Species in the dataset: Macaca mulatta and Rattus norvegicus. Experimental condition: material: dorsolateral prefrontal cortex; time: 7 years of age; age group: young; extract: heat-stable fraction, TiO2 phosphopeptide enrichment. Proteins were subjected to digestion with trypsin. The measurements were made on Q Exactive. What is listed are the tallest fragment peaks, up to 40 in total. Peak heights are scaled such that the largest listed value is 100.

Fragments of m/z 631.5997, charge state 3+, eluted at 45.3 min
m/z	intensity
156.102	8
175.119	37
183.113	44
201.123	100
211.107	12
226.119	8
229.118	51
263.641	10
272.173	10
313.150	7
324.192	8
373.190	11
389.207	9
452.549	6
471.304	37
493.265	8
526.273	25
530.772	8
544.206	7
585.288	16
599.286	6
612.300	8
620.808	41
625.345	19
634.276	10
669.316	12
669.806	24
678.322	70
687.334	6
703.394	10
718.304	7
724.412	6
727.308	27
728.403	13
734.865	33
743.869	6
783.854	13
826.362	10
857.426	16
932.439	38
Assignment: EVIDAS(ph)DKEGMS(ph)PAKR 99%
Modifications: phosphorylation on S6 and phosphorylation on S12; Elemental formula: C71H123N21O33P2S; Calculated mass: 1891.7788 Da; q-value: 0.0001
Peak assignments:
156.102	8	n/a
175.119	37	y1
183.113	44	n/a
201.123	100	a2
211.107	12	b2-H2O
226.119	8	n/a
229.118	51	b2
263.641	10	n/a
272.173	10	n/a
313.150	7	n/a
324.192	8	b3-H2O
373.190	11	n/a
389.207	9	n/a
452.549	6	n/a
471.304	37	y4
493.265	8	y9-H3PO4 2+
526.273	25	n/a
530.772	8	n/a
544.206	7	n/a
585.288	16	n/a
599.286	6	n/a
612.300	8	n/a
620.808	41	n/a
625.345	19	n/a
634.276	10	y11-H3PO4 2+
669.316	12	n/a
669.806	24	y12-H3PO4 2+
678.322	70	n/a
687.334	6	n/a
703.394	10	n/a
718.304	7	n/a
724.412	6	n/a
727.308	27	y13-H3PO4 2+
728.403	13	n/a
734.865	33	n/a
743.869	6	n/a
783.854	13	y14-H3PO4 2+
826.362	10	y7
857.426	16	y8-H3PO4
932.439	38	n/a